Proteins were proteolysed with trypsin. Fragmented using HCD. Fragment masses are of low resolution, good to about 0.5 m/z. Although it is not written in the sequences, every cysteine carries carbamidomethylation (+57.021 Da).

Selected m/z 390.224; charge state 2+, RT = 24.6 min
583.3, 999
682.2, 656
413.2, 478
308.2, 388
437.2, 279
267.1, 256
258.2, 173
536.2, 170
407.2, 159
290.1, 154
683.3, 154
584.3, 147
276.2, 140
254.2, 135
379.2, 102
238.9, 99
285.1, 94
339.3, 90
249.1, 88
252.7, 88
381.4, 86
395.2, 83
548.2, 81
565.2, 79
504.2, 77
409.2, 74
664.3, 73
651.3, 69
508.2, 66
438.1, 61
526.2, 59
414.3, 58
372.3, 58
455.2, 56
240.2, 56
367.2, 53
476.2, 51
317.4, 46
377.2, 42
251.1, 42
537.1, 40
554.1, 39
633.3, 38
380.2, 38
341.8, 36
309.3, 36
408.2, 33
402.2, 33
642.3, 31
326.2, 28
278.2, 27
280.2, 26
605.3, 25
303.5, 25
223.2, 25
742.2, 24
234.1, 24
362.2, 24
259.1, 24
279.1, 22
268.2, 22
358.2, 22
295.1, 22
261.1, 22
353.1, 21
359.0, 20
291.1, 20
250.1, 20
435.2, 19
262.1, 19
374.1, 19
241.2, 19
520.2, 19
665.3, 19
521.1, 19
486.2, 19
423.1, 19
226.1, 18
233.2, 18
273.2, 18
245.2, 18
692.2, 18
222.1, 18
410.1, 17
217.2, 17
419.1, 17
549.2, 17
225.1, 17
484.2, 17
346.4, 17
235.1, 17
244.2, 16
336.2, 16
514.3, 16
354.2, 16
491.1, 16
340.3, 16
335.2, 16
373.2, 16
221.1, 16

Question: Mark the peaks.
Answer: 252.7: b5++, 254.2: b3, 258.2: y2-H2O, 276.2: y2, 367.2: b4, 381.4: parent-H2O++, 395.2: y3-H2O, 413.2: y3, 414.3: y3 isotope, 504.2: b5, 508.2: y4-H2O, 526.2: y4, 583.3: y5, 584.3: y5 isotope, 633.3: b6, 682.2: y6, 683.3: y6 isotope

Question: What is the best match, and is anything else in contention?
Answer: PVGIHEK [99%]

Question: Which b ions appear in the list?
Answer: b3, b4, b5 and b6.

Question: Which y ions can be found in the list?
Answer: y2, y3, y4, y5 and y6.

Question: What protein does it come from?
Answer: DNA gyrase subunit B (gyrB, P05652), residues 81 to 87.